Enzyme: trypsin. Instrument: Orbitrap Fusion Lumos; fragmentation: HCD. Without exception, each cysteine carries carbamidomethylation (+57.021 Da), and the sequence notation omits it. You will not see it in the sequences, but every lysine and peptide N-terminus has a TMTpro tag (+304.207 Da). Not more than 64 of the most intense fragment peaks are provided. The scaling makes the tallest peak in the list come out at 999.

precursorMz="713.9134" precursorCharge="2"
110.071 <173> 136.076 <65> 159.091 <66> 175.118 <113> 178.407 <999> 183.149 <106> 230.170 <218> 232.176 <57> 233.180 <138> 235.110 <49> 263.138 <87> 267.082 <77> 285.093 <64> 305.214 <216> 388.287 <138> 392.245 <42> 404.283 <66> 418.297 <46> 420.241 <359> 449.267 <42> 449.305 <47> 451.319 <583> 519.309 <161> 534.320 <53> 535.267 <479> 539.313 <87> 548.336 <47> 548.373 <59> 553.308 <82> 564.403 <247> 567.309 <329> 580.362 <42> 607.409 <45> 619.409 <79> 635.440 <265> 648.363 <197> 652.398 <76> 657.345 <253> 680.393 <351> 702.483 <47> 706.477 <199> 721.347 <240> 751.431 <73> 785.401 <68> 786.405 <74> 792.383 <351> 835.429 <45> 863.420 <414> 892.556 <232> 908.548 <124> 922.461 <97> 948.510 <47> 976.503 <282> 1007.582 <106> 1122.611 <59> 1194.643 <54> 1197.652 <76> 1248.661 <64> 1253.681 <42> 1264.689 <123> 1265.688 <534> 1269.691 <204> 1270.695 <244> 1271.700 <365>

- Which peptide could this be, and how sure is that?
  DDWAALK
Reliability: almost certain

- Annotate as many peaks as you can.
  immonium W 159.09, cleaved tag 305.21, a1 392.25, b1 420.24, y1 451.32, b2 535.27, y2 564.40, y3 635.44, y4 706.48, b3 721.35, b4 792.38, a5 835.43, b5 863.42, y5 892.56, a6 948.51, b6 976.50, y6 1007.58

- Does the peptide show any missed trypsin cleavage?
  No missed cleavages.

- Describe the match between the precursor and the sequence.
  The theoretical value, m/z 713.9129, yields a relative error of +0.7 ppm.

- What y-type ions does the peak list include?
  y1, y2, y3, y4, y5 and y6.